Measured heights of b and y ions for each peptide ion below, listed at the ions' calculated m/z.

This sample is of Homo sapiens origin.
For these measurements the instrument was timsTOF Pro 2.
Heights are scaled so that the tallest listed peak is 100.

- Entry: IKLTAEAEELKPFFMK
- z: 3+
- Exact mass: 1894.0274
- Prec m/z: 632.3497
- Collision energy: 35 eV
|| Product m/z || intensity || annotation ||
|| 242.19 || 59 || b2+ ||
|| 278.15 || 38 || y2+ ||
|| 355.27 || 100 || b3+ ||
|| 399.22 || 14 || y6++ ||
|| 425.22 || 33 || y3+ ||
|| 520.29 || 15 || y8++ ||
|| 572.29 || 51 || y4+ ||
|| 620.33 || 56 || y10++ ||
|| 656.40 || 27 || b6+ ||
|| 669.34 || 14 || y5+ ||
|| 720.37 || 36 || y12++ ||
|| 727.43 || 27 || b7+ ||
|| 770.89 || 59 || y13++ ||
|| 797.44 || 36 || y6+ ||
|| 827.43 || 48 || y14++ ||
|| 910.52 || 36 || y7+ ||
|| 1039.56 || 51 || y8+ ||
|| 1168.61 || 30 || y9+ ||
|| 1239.64 || 33 || y10+ ||

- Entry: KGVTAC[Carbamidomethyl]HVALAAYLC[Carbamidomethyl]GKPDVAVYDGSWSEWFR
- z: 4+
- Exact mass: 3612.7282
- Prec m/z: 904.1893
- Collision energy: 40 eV
|| Product m/z || intensity || annotation ||
|| 319.16 || 54 || y4++ ||
|| 377.69 || 58 || b7++ ||
|| 427.22 || 80 || b8++ ||
|| 462.74 || 100 || b9++ ||
|| 519.28 || 42 || b10++ ||
|| 554.80 || 71 || b11++ ||
|| 590.32 || 52 || b12++ ||
|| 617.31 || 63 || b6+ ||
|| 637.31 || 38 || y4+ ||
|| 671.85 || 85 || b13++ ||
|| 724.34 || 15 || y5+ ||
|| 754.37 || 34 || b7+ ||
|| 808.41 || 62 || b15++ ||
|| 853.43 || 31 || b8+ ||
|| 907.41 || 58 || y15++ ||
|| 1037.56 || 40 || b10+ ||
|| 1056.54 || 55 || b20++ ||
|| 1092.06 || 34 || b21++ ||
|| 1108.59 || 15 || b11+ ||
|| 1136.53 || 38 || y19++ ||
|| 1141.59 || 54 || b22++ ||
|| 1169.50 || 54 || y9+ ||
|| 1218.06 || 83 || y20++ ||
|| 1223.12 || 38 || b23++ ||
|| 1253.58 || 15 || y21++ ||
|| 1289.10 || 17 || y22++ ||
|| 1332.56 || 20 || y10+ ||
|| 1342.69 || 18 || b13+ ||
|| 1345.64 || 57 || y23++ ||
|| 1352.66 || 17 || b26++ ||
|| 1381.16 || 15 || y24++ ||

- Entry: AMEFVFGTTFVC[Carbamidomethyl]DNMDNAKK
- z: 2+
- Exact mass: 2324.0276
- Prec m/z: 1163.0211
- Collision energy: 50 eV
|| Product m/z || intensity || annotation ||
|| 332.13 || 42 || b3+ ||
|| 346.24 || 18 || y3+ ||
|| 479.20 || 39 || b4+ ||
|| 575.31 || 19 || y5+ ||
|| 578.26 || 74 || b5+ ||
|| 725.33 || 19 || b6+ ||
|| 820.40 || 100 || y7+ ||
|| 883.40 || 21 || b8+ ||
|| 1095.46 || 84 || y9+ ||
|| 1194.52 || 46 || y10+ ||
|| 1341.59 || 21 || y11+ ||
|| 1442.64 || 44 || y12+ ||
|| 1543.69 || 18 || y13+ ||
|| 1600.71 || 19 || y14+ ||

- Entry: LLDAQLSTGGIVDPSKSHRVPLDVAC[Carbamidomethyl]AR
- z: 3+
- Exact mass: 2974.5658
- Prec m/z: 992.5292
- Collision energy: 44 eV
|| Product m/z || intensity || annotation ||
|| 227.18 || 69 || b2+ ||
|| 342.20 || 100 || b3+ ||
|| 413.24 || 11 || b4+ ||
|| 541.30 || 55 || b5+ ||
|| 576.29 || 24 || y5+ ||
|| 654.38 || 22 || b6+ ||
|| 741.41 || 25 || b7+ ||
|| 754.91 || 29 || y13++ ||
|| 846.95 || 43 || y15++ ||
|| 899.48 || 26 || b9+ ||
|| 901.46 || 14 || y8+ ||
|| 904.47 || 15 || y16++ ||
|| 954.00 || 47 || y17++ ||
|| 956.50 || 42 || b10+ ||
|| 1000.52 || 47 || y9+ ||
|| 1010.54 || 51 || y18++ ||
|| 1038.07 || 12 || b20++ ||
|| 1039.05 || 21 || y19++ ||
|| 1067.56 || 34 || y20++ ||
|| 1118.09 || 63 || y21++ ||
|| 1161.60 || 53 || y22++ ||
|| 1168.66 || 34 || b12+ ||
|| 1200.65 || 89 || b23++ ||
|| 1218.14 || 38 || y23++ ||
|| 1282.17 || 21 || y24++ ||
|| 1283.68 || 21 || b13+ ||
|| 1375.21 || 22 || y26++ ||
|| 1401.23 || 35 || b27++ ||

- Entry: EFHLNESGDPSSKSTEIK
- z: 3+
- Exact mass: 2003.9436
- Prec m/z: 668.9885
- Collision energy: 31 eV
|| Product m/z || intensity || annotation ||
|| 396.73 || 32 || y7++ ||
|| 414.18 || 27 || b3+ ||
|| 440.24 || 7 || y8++ ||
|| 488.77 || 100 || y9++ ||
|| 515.22 || 16 || b9++ ||
|| 527.26 || 11 || b4+ ||
|| 546.28 || 30 || y10++ ||
|| 574.79 || 17 || y11++ ||
|| 577.32 || 20 || y5+ ||
|| 641.30 || 11 || b5+ ||
|| 682.83 || 15 || y13++ ||
|| 739.85 || 5 || y14++ ||
|| 770.35 || 24 || b6+ ||
|| 792.45 || 6 || y7+ ||
|| 796.39 || 33 || y15++ ||
|| 857.38 || 5 || b7+ ||
|| 864.92 || 43 || y16++ ||
|| 879.48 || 24 || y8+ ||
|| 914.40 || 10 || b8+ ||
|| 929.93 || 21 || b17++ ||
|| 976.53 || 5 || y9+ ||
|| 1029.43 || 32 || b9+ ||
|| 1126.48 || 13 || b10+ ||
|| 1213.51 || 5 || b11+ ||
|| 1300.54 || 16 || b12+ ||